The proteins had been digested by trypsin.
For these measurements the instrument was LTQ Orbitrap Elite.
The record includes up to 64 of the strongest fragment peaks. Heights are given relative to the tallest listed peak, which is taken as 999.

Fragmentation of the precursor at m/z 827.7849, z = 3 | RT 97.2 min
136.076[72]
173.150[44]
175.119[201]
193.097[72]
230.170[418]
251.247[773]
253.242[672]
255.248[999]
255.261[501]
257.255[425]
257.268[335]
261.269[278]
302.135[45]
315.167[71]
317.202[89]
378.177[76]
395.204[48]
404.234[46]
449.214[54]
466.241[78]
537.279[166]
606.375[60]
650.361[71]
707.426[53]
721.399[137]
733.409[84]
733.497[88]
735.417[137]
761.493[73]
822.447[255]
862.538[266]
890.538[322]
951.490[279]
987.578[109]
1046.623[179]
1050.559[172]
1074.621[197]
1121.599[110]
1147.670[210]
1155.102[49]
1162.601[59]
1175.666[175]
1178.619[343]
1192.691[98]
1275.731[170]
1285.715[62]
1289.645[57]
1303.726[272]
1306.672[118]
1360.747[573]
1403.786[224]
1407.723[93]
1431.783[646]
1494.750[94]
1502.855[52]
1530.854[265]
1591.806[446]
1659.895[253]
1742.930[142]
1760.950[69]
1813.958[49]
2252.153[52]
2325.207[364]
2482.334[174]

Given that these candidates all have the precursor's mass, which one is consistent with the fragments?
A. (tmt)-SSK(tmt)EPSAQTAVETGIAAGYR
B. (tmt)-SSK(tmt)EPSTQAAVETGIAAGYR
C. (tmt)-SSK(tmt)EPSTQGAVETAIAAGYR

Choose C, (tmt)-SSK(tmt)EPSTQGAVETAIAAGYR. Match counts for b and y ions: 14 for A, 18 for B and 28 for C.

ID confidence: almost certain, 99%
Assigned peaks: 136.076 -> Y immonium, 175.119 -> y1, 230.170 -> tag ion, 302.135 -> int. ETA, 317.202 -> b1, 378.177 -> y3-NH3, 395.204 -> y3, 404.234 -> b2, 449.214 -> y4-NH3, 466.241 -> y4, 537.279 -> y5, 650.361 -> y6, 721.399 -> y7, 733.497 -> a3, 761.493 -> b3, 822.447 -> y8, 862.538 -> a4, 890.538 -> b4, 951.490 -> y9, 987.578 -> b5, 1046.623 -> a6, 1050.559 -> y10, 1074.621 -> b6, 1121.599 -> y11, 1147.670 -> a7, 1175.666 -> b7, 1178.619 -> y12, 1275.731 -> a8, 1285.715 -> b8-H2O, 1289.645 -> y13-NH3, 1303.726 -> b8, 1306.672 -> y13, 1360.747 -> b9, 1403.786 -> a10, 1407.723 -> y14, 1431.783 -> b10, 1494.750 -> y15, 1502.855 -> a11, 1530.854 -> b11, 1591.806 -> y16, 1659.895 -> b12, 1742.930 -> b13-H2O, 1760.950 -> b13, 1813.958 -> b14-H2O